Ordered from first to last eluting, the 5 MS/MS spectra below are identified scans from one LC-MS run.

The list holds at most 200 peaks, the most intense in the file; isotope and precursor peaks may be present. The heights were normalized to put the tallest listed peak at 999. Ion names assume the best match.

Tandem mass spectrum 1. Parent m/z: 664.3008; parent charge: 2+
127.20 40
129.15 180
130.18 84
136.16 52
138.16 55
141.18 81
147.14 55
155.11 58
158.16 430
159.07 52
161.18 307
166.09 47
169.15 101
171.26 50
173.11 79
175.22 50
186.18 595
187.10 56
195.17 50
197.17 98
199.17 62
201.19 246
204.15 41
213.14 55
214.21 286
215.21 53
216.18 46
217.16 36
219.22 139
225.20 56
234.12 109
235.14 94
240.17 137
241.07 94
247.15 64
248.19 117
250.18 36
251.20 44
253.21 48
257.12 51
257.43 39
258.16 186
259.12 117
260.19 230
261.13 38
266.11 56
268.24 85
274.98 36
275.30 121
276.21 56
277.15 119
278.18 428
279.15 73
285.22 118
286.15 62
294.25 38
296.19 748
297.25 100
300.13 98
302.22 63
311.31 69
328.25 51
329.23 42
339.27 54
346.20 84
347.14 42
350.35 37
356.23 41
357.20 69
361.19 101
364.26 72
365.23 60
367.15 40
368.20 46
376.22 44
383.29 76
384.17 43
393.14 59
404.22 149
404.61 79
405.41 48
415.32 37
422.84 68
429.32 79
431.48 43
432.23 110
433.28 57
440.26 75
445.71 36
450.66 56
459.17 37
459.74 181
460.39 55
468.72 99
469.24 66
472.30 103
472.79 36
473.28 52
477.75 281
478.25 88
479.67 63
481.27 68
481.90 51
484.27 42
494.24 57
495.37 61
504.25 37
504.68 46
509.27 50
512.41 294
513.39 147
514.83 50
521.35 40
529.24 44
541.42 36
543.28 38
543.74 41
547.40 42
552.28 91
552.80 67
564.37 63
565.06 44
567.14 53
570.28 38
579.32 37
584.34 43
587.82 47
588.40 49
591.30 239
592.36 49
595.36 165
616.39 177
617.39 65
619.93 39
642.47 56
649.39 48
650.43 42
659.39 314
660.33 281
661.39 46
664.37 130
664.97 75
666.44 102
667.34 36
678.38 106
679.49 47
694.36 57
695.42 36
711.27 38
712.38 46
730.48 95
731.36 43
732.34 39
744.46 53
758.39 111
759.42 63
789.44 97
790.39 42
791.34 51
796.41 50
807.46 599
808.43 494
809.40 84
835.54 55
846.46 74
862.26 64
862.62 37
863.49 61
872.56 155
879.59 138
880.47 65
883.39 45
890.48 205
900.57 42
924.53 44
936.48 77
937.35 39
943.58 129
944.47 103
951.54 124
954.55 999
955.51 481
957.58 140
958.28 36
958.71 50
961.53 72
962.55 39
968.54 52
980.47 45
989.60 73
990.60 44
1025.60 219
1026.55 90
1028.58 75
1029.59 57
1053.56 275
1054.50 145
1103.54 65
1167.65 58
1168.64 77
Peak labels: y2 +AA (161.18), y3 +N (275.30), y5 +M[+15.9949]V (521.35), b3 +ASH (296.19), b6 +PPT (591.30), b7 +S (678.38), b8 +E (807.46), b9 +M[+15.9949] (954.55), b10 +V (1053.56), b11 +N (1167.65), y3-NH3 (258.16), b2-H2O (141.18), b3-H2O (278.18), b5-H2O (472.30), b8-H2O (789.44), b9-H2O (936.48), a3 (268.24), b6+i (592.36), b7+i (679.49), b8-H2O+i (790.39), b9-H2O+i (937.35), b9+i (955.51), b10+i (1054.50)
Proposed sequence: ASHPPTSEM[+15.9949]VNAA (prob. 0.99)

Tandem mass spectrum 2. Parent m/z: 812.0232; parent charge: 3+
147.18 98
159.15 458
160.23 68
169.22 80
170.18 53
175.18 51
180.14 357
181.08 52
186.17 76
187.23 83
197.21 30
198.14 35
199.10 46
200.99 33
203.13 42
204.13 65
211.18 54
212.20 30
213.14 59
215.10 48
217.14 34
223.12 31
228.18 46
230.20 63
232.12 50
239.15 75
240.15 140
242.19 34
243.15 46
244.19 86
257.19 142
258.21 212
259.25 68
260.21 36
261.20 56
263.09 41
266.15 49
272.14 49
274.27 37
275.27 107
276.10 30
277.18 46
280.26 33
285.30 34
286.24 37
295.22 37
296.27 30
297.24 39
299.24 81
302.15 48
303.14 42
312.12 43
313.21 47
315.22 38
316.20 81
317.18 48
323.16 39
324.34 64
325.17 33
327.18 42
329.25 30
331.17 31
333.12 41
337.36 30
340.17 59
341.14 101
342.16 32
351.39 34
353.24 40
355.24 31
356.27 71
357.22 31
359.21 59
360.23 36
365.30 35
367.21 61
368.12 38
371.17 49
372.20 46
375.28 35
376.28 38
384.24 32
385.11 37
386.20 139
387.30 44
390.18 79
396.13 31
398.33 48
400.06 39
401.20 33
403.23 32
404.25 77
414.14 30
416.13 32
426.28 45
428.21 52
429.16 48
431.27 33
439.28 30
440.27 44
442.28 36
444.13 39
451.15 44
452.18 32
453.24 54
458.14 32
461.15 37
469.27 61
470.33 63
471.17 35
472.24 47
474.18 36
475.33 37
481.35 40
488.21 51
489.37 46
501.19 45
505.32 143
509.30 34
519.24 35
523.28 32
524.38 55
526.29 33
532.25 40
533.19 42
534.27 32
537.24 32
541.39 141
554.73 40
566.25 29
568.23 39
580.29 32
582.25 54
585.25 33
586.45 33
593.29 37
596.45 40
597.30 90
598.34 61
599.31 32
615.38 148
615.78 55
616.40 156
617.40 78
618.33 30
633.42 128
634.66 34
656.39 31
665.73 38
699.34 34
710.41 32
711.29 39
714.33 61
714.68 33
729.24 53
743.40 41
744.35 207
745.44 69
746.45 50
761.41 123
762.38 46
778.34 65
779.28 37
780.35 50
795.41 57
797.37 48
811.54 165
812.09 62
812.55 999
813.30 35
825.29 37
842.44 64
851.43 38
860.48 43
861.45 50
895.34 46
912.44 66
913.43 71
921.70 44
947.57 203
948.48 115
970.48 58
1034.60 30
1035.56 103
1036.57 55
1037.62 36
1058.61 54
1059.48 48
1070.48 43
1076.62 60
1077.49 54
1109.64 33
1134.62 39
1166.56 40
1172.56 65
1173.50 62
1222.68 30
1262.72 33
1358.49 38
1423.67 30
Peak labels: y1 +K (147.18), y2 +Q (275.27), y3 +E (404.25), y4 +T (505.32), y5 +Q (633.42), y6 +Q (761.41), y7 +V (860.48), y8 +S (947.57), y9 +E (1076.62), y10 +W (1262.72), b2 +IM[+15.9949] (261.20), b3 +D (376.28), b6 +NSH (714.33), b7 +Q (842.44), b8 +Q (970.48), b10 +SD (1172.56), b12²⁺ +WE (744.35), y2-H2O (257.19), y2-NH3 (258.21), y5-H2O (615.38), y5-NH3 (616.40), y6-H2O (743.40), y9-H2O (1058.61), b2-H2O (243.15), b4-H2O (472.24), b2-NH3 or y4-H2O²⁺ (244.19), W immonium (159.15), y5-NH3+i (617.40), y6+i (762.38), y8+i (948.48)
Proposed sequence: IM[+15.9949]DNSHQQSDWESVQQTEQK (prob. 0.99)

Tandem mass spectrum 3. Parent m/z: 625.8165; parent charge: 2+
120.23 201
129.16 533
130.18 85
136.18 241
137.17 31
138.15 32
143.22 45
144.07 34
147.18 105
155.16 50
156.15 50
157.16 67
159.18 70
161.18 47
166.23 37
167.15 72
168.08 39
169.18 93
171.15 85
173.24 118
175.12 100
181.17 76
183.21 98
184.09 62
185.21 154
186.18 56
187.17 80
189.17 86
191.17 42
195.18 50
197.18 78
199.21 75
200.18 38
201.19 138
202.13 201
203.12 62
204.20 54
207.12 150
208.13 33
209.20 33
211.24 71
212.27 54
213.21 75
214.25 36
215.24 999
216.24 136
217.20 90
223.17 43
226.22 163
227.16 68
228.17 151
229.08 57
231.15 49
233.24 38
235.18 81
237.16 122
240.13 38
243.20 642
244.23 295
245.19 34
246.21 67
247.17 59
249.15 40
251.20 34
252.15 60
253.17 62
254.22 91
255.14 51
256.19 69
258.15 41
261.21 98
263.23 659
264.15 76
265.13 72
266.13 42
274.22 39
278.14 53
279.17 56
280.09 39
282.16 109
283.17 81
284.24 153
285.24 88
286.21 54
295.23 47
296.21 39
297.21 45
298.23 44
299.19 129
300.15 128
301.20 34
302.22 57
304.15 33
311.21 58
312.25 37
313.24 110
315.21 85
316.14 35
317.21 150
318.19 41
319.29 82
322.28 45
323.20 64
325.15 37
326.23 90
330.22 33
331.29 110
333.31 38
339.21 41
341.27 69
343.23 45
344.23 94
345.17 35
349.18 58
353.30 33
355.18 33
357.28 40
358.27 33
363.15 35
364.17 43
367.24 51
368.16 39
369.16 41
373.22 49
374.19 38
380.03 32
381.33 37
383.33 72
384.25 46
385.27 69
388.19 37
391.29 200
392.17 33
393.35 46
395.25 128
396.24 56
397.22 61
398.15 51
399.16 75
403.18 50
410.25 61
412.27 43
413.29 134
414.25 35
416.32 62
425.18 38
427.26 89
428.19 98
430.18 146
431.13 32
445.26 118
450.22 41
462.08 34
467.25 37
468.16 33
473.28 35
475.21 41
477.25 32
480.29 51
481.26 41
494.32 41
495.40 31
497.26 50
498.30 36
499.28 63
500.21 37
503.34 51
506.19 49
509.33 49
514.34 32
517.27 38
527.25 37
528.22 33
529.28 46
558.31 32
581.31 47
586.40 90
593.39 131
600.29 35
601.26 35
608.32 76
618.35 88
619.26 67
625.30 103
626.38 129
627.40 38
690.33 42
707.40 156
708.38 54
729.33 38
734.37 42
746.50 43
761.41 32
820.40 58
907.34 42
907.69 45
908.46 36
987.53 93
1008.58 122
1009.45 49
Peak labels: y1 +F (166.23), y2 +P (263.23), y3 +K (391.29), y5 +SD (593.39), y6 +N (707.40), y9 +TSL (1008.58), b2 +IE (243.20), b3 +T (344.23), b3-H2O (326.23), b4-H2O (413.29), a2 (215.24), F immonium (120.23), y3+i (392.17), b4-H2O+i (414.25), y6+i (708.38), y9+i (1009.45)
Proposed sequence: IETSLNSDKPF (prob. 0.99)

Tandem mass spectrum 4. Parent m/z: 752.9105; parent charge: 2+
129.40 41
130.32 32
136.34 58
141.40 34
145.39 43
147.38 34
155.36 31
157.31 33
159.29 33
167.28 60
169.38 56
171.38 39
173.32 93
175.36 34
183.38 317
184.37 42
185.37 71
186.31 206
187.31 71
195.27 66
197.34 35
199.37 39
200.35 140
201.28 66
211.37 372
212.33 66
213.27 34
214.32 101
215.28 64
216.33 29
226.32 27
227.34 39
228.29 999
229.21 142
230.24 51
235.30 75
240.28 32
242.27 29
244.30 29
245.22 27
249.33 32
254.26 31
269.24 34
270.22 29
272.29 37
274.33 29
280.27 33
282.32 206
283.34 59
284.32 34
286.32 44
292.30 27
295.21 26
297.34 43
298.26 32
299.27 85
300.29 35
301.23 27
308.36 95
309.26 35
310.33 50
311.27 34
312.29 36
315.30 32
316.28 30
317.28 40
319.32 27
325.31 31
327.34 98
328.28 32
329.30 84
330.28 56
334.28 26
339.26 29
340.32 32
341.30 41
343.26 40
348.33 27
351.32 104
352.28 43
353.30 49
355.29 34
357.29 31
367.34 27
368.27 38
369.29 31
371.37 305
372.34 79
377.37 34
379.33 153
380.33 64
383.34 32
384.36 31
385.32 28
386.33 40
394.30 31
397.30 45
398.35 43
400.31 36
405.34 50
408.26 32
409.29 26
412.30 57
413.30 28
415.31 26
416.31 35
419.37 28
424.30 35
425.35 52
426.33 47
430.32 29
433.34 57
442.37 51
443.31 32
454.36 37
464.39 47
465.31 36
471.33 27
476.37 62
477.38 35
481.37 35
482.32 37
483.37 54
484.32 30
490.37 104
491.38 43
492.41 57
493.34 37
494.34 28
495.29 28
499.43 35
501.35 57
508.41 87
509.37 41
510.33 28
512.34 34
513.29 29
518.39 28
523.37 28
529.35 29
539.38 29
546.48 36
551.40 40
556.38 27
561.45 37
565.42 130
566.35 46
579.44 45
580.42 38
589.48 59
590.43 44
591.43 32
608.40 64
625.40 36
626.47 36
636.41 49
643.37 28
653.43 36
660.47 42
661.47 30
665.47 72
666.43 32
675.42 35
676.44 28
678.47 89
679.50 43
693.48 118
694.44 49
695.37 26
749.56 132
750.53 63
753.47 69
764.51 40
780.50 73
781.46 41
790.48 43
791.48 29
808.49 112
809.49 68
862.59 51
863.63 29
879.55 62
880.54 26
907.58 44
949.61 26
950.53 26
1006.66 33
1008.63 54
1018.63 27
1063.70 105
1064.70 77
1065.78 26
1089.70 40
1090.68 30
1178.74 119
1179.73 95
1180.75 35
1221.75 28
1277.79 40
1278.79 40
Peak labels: y3 +LAA (274.33), y4 +P (371.37), y5 +H (508.41), y6 +G (565.42), y7 +L (678.47), y8 +A (749.56), y9 +I (862.59), y10 +S (949.61), y11 +G (1006.66), y12 +G (1063.70), y13 +D (1178.74), y14 +V (1277.79), b2 +LN (228.29), b3 +V (327.34), b4 +D (442.37), b5 +G (499.43), b6 +G (556.38), b7 +S (643.37), y5-H2O (490.37), b2-NH3 (211.37), b3-NH3 (310.33), b4-H2O (424.30), b4-NH3 (425.35), b5-H2O (481.37), b5-NH3 (482.32), b6-NH3 (539.38), b7-H2O (625.40), a2 (200.35), a3 (299.27), a5 (471.33), y4+i (372.34), y5-H2O+i (491.38), y6+i (566.35), y7+i (679.50), y8+i (750.53), y9+i (863.63), y12+i (1064.70), y13+i (1179.73), y14+i (1278.79)
Proposed sequence: LNVDGGSIALGHPLAA (prob. 0.99)

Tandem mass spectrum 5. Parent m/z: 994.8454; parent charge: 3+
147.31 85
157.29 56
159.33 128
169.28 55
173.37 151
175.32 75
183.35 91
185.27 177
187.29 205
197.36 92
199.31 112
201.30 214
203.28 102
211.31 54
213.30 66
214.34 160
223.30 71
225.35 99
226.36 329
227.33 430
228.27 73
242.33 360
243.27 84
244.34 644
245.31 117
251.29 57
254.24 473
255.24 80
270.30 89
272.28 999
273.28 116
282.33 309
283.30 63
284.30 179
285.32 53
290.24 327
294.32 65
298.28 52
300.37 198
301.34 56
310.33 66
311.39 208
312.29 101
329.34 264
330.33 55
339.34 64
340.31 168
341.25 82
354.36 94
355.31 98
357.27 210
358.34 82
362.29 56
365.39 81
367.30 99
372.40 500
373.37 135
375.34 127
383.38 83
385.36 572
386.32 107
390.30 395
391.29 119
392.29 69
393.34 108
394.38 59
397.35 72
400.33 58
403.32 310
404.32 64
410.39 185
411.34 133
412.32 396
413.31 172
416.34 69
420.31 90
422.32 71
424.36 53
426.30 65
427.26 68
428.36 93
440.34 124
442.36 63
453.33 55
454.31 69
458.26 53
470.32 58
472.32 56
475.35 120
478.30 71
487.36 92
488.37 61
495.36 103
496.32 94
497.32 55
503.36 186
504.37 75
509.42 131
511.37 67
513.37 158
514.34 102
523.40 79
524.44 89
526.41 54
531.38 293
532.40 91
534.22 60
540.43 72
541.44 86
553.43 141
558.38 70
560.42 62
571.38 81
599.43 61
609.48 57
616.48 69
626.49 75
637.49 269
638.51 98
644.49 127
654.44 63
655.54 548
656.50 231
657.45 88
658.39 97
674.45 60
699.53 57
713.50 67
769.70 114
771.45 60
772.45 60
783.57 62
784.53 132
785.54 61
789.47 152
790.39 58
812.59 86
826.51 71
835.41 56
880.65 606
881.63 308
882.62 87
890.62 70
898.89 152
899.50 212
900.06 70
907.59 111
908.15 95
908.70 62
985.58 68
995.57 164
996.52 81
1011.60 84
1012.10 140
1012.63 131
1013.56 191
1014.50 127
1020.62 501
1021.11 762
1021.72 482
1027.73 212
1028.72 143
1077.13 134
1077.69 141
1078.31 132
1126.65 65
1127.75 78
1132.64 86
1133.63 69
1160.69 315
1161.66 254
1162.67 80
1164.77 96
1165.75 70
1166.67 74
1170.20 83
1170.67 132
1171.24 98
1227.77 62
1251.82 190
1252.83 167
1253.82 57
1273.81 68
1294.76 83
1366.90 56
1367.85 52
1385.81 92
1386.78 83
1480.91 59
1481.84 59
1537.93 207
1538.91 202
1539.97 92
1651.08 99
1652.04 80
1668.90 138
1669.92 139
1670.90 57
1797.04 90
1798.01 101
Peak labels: y1 +K (147.31), y2 +P (244.34), y3 +K (372.40), y4 +D (487.36), y5 +A (558.38), y6 +P (655.54), y7 +K (783.57), y8 +P (880.65), y9 +F (1027.73), y10 +H (1164.77), y11 +S (1251.82), y12 +D (1366.90), y13 +N (1480.91), y14 +G (1537.93), y14²⁺ (769.70), y15 +L (1651.08), y16²⁺ +Y (907.59), y18²⁺ +PE (1020.62), y19²⁺ +I (1077.13), y20²⁺ +V (1126.65), y21²⁺ +S (1170.20), b2 +DS (203.28), b3 +S (290.24), b4 +L (403.32), b5 +Q (531.38), b6 +I (644.49), y2-H2O (226.36), y3-H2O (354.36), y5-H2O (540.43), y5-NH3 (541.44), y6-H2O (637.49), y16-NH3 (1797.04), b3-H2O (272.28), b4-H2O (385.36), b7-H2O (713.50), a4 (375.34), a5 (503.36), a6 (616.48), y3+i (373.37), b4-H2O+i (386.32), b4+i (404.32), b5+i (532.40), y6+i (656.50), y8+i (881.63), y9+i (1028.72), y10+i (1165.75), y11+i (1252.83), y12+i (1367.85), y13+i (1481.84), y14+i (1538.91), y15+i (1652.04), y16-NH3+i (1798.01)
Proposed sequence: DSSLQISVIPEYLGNDSHFPKPADKPK (prob. 0.99)

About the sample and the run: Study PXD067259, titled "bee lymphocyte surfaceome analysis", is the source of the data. Sample species: Apis mellifera. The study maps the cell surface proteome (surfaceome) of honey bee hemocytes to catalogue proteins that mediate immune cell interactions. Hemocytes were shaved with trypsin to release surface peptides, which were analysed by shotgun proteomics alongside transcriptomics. Sample conditions: material: hemocytes; extract: cell-surface tryptic shaving peptides. Digest: trypsin. Acquired on Orbitrap Exploris 240 with HCD. Low-resolution MS/MS; allow 0.5 m/z on fragment masses.